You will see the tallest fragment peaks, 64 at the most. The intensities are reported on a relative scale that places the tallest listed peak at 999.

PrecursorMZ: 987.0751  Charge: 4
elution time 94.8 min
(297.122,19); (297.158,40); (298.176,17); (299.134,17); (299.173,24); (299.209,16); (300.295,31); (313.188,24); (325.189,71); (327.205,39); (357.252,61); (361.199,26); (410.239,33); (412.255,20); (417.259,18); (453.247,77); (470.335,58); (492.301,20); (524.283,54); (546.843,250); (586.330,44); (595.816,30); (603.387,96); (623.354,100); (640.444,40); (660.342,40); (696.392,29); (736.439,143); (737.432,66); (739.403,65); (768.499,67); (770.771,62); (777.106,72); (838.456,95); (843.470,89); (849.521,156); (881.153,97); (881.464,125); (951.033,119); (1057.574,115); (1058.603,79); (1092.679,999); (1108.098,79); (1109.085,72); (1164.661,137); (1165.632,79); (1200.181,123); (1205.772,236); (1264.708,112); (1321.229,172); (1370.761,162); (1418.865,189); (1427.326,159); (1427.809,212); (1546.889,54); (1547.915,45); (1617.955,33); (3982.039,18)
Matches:
* HLQLAIRNDEELNKLLGGVTIAQGGVLPNIQAVLLPK - 90%
Molecular formula: C177H302N50O51
Monoisotopic mass: 3944.2575 Da
Precursor mass error: +3.5 ppm
Cleavages seen: 16 of 36
Protein match: Histone H2AX (H2ax, P27661)
Residues: 83-119
Protein's organism: Mus musculus
Residues the ladder does not order: H1-L4, A5-E10, L12-L16, G17-V19, P28-I30, A32-V33, L35-K37
Peak labels:
357.25	y3
470.34	y4
640.44	y6
768.50	y7
1092.68	y10
546.84	y10 2+
1205.77	y11
603.39	y11 2+
1418.87	y14
1617.96	y16
492.30	b4
595.82	b10 2+
660.34	b11 2+
951.03	b16 2+
1057.57	b19 2+
1108.10	b20 2+
1164.66	b21 2+
1200.18	b22 2+
1321.23	b25 2+
881.15	b25 3+
1370.76	b26 2+
1427.33	b27 2+
361.20	b3-H2O
299.17	int QAV
313.19	int QLA
325.19	int LPN
327.21	int LGGV
412.26	int IQAV
453.25	int PNIQ
524.28	int PNIQA
623.35	int PNIQAV

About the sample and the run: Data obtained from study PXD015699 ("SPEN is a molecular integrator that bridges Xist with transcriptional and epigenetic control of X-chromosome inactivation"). The sample derives from Mus musculus. Recorded for this sample: material: nuclear extract; extract: GFP-trap immunoprecipitate. The digesting enzyme was trypsin. Instrument: Q Exactive HF-X (fragmentation by HCD).